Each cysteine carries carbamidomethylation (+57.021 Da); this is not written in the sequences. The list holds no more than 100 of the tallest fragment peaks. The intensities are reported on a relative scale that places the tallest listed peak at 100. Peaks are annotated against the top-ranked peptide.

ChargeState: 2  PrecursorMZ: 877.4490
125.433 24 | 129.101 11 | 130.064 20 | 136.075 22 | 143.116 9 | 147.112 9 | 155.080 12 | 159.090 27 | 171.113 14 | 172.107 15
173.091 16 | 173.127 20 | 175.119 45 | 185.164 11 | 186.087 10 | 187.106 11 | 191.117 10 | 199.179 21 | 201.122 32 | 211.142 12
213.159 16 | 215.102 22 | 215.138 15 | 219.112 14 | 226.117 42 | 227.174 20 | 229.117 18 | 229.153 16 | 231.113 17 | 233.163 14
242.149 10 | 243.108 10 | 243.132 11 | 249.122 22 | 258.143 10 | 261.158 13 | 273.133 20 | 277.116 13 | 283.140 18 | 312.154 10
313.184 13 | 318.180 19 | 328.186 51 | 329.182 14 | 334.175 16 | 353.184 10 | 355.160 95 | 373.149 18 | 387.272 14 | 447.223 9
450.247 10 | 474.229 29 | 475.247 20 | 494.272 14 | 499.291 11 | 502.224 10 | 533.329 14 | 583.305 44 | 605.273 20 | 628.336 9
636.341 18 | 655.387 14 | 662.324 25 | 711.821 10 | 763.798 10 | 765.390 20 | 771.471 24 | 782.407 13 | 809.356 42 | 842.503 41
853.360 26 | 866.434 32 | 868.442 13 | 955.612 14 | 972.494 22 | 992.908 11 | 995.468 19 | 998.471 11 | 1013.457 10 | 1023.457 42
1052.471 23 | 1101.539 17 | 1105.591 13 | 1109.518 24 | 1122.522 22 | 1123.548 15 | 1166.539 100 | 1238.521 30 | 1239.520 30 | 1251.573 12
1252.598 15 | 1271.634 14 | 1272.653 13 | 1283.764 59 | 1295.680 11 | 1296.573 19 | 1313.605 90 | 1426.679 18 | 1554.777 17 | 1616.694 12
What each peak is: y1 (175.119), y4 (494.272), y6 (636.341), y7 (765.390), y8 (866.434), y9 (995.468), y10 (1109.518), y11 (1166.539), y12 (1313.605), y13 (1426.679), b2 (215.102), b3 (328.186), y12-NH3 (1296.573), a2 (187.106), p-H2O 2+ (868.442), int. LFG (318.180)
Plausible peptides: {"VDILFGNETEAATFAR": 0.90}
PTMs: none | Calculated monoisotopic mass: 1752.8683 Da | Matched intensity: 25% | Backbone bonds with an ion: 11 of 15 | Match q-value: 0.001 | Taxon: Homo sapiens | Termini: one end was not made by the enzyme | Residues the ladder does not order: V1-D2, T13-A15

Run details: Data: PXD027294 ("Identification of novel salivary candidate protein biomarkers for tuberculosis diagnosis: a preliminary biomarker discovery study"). Sampled organism(s): Homo sapiens. Conditions of this sample: material: saliva. Digestion was done with trypsin. Instrument: Q Exactive; fragmentation: HCD.